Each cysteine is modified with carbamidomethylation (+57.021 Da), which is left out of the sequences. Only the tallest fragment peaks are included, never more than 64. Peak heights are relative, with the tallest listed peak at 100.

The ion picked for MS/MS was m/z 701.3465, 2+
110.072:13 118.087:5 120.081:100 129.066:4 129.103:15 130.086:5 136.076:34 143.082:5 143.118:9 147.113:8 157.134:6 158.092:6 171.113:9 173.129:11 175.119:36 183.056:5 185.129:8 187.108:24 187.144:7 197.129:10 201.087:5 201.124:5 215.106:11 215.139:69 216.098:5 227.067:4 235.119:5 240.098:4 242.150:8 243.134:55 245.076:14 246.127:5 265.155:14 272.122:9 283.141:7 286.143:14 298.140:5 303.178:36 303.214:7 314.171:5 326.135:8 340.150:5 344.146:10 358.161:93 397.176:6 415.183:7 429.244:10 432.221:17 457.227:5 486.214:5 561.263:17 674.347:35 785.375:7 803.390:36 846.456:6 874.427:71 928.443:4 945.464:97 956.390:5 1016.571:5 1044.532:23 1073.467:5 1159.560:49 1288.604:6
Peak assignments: 945.464 is y8, 358.161 is b3, 874.427 is y7, 215.139 is a2, 243.134 is b2, 1159.560 is y10, 175.119 is y1, 303.178 is y2, 803.390 is y6, 674.347 is y5, 1044.532 is y9, 432.221 is y3, 561.263 is y4, 245.076 is int. ED, 344.146 is int. EDV, 171.113 is int. VA, 143.118 is int. VA-CO, 326.135 is int. EDV-H2O, 242.150 is int. VAA, 415.183 is int. EDVA, 785.375 is y6-H2O, 158.092 is y1-NH3, 1288.604 is y11, 201.087 is int. AE, 143.082 is int. AA, 314.171 is int. AEL, 457.227 is b4, 340.150 is b3-H2O, 227.067 is int. ED-H2O, 928.443 is y8-NH3
Ranking: {"LEDVAAELEEQR": "confident"}
PTMs: none | Elemental formula: C58H96N16O24 | Precursor mass error: +0.1 ppm | Intensity explained: 66% | Neutral mass: 1400.678 Da | Residues the ladder does not order: none

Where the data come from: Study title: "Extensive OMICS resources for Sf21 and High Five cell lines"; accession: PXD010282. The study covers Spodoptera frugiperda and Trichoplusia ni. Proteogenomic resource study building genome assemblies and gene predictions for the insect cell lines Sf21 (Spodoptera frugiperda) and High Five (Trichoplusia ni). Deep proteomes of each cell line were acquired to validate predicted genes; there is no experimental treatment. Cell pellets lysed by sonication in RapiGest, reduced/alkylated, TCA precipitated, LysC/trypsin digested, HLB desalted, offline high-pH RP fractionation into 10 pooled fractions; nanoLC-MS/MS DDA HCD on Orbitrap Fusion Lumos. Experimental condition: strain: Sf21; material: cells; extract: tryptic peptides, high pH reversed-phase prefractionated; method: MaxQuant Andromeda peak list, HCD FTMS. Proteolytic enzyme: trypsin. Peaks come from MaxQuant's processed lists, in which most multiply charged fragments are given as 1+.